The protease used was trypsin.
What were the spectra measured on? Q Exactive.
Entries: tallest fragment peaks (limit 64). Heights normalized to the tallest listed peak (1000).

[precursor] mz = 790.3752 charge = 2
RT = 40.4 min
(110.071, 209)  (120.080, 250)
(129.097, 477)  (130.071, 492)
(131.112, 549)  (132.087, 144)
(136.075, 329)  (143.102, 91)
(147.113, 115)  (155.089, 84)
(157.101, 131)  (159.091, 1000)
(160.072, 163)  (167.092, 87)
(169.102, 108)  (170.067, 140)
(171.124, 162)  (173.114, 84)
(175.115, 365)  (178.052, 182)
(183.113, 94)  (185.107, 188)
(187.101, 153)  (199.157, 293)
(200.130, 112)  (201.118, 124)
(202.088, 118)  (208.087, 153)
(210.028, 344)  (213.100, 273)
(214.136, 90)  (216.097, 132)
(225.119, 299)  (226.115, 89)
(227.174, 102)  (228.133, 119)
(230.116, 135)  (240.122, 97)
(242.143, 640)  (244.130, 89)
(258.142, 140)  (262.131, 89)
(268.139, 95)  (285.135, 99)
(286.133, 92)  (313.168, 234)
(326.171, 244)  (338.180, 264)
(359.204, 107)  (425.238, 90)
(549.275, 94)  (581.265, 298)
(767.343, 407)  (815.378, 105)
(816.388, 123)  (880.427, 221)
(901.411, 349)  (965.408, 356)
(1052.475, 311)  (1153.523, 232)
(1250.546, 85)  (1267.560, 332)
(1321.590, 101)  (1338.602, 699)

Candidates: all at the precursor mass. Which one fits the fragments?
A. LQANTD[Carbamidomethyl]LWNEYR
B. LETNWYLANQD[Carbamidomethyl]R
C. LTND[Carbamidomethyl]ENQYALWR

The answer is A.

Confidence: 0.90
What each peak is: 136.08 (immonium Y); 159.09 (immonium W); 225.12 (b2-NH3); 338.18 (y2); 581.27 (y4); 767.34 (y5); 880.43 (y6); 1052.48 (y7); 1153.52 (y8); 1250.55 (y9-NH3); 1267.56 (y9); 1338.60 (y10)